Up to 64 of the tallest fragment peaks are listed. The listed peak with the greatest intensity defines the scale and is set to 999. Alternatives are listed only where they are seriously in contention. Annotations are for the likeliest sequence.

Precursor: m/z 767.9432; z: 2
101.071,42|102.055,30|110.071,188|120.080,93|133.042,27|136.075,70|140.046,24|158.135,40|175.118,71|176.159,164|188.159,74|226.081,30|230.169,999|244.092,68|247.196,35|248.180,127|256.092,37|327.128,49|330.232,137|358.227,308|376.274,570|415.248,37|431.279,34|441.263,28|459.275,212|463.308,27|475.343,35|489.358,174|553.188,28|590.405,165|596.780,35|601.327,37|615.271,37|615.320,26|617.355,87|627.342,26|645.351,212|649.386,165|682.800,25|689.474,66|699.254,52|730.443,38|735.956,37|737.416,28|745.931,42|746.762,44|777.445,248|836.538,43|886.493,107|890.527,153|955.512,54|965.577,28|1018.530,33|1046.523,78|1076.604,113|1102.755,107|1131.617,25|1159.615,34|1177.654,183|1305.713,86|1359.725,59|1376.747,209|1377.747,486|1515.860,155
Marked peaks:
cleaved tag 230.17
y1 376.27
b1 358.23
y4 777.45
b2 459.28
b3 645.35
y7 1177.65
y2 489.36
y3 649.39
y5 890.53
a1 330.23
y6 1076.60
b5 886.49
a3 617.36
b6 1046.52
Q immonium 101.07
b7 1159.62
a2 431.28
a6 1018.53
b2-H2O 441.26
C(cam) immonium 133.04
b3-H2O 627.34
a7 1131.62
Best hit: (+229.16)-QTWIQC(+57.02)IK(+229.16)
ID confidence: almost certain, 99%
Modified residues: a TMT 6/10/11-plex tag on the N-terminus, carbamidomethylation on C6 and a TMT 6/10/11-plex tag on K8; Molecular formula: C64[13C]8H117N15[15N]2O17S; Intensity explained: 56%; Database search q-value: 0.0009; Order taken from the database: none

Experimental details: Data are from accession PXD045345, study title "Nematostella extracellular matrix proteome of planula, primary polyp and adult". Species: Nematostella vectensis. Experimental condition: material: decellularized mesoglea (extracellular matrix). The protease here was trypsin. Instrument: Q Exactive.